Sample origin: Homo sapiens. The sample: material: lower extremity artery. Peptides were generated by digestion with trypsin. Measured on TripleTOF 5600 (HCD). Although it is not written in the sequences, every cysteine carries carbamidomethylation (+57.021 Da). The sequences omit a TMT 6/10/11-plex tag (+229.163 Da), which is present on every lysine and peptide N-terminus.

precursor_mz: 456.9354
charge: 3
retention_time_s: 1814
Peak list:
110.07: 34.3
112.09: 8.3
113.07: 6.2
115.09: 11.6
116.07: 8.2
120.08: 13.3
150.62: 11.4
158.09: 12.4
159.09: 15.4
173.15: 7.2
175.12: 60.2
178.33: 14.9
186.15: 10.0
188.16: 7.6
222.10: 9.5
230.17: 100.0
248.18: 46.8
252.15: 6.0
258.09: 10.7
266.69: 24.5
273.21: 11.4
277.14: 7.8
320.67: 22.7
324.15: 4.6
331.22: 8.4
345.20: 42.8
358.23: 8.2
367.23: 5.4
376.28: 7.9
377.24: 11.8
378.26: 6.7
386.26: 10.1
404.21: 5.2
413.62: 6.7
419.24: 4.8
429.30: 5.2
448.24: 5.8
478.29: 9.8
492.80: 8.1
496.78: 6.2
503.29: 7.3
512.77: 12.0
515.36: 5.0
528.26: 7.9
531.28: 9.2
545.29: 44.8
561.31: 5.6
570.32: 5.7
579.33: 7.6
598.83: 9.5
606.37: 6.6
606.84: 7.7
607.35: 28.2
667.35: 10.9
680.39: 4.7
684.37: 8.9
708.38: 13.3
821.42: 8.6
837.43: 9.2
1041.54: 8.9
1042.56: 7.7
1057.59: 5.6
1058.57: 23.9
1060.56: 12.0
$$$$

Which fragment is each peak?
imm. R-NH3 at 112.09 | imm. F at 120.08 | y1-NH3 at 158.09 | y1 at 175.12 | intact tag at 230.17 | y2++ at 266.69 | y3++ at 331.22 | b1 at 377.24 | b2 at 478.29 | y6++ at 496.78 | y2-NH3 at 515.36 | b3-H2O at 561.31 | b3 at 579.33 | a4 at 680.39 | b4 at 708.38 | b5 at 837.43

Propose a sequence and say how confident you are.
FTTEEKR
Confidence: near certain, 99%
Could also be: none found

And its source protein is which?
Titin (TTN, Q8WZ42), residues 1049 to 1055.